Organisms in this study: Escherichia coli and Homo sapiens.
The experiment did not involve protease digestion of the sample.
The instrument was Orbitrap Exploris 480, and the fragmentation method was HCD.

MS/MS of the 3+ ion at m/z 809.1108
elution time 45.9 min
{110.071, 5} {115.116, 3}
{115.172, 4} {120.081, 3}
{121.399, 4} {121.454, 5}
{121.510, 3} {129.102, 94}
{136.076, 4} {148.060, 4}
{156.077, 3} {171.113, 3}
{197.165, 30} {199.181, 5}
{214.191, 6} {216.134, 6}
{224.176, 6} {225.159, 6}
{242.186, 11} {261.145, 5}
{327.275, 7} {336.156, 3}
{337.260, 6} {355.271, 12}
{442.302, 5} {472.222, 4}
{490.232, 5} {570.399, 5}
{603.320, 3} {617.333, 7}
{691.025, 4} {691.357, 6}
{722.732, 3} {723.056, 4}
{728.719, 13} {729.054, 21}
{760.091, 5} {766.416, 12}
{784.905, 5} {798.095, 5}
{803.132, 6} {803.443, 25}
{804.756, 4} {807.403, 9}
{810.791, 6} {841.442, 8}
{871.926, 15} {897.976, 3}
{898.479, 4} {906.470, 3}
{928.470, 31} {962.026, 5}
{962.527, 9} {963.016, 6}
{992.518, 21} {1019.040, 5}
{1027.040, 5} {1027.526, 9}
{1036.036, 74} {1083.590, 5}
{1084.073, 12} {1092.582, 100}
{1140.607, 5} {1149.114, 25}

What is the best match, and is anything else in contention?
KIISKIENHEGVRRFDEILE - near certain

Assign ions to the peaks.
y1 at 148.060, y2 at 261.145, y10²⁺ at 617.333, y13²⁺ at 807.403, y14²⁺ at 871.926, y15²⁺ at 928.470, y16²⁺ at 992.518, y17²⁺ at 1036.036, y17³⁺ at 691.025, y18²⁺ at 1092.582, y18³⁺ at 728.719, y19²⁺ at 1149.114, y19³⁺ at 766.416, b2 at 242.186, b3 at 355.271, b4 at 442.302, b5 at 570.399, b16²⁺ at 962.026, y17-NH3²⁺ at 1027.526, y19-NH3²⁺ at 1140.607, b2-H2O at 224.176, b2-NH3 at 225.159, b3-H2O at 337.260, a2 at 214.191, a3 at 327.275, precursor-NH3³⁺ at 803.443, int SK at 216.134, immonium H at 110.071, immonium F at 120.081, y17³⁺+i at 691.357, y18³⁺+i at 729.054, b16²⁺+i at 962.527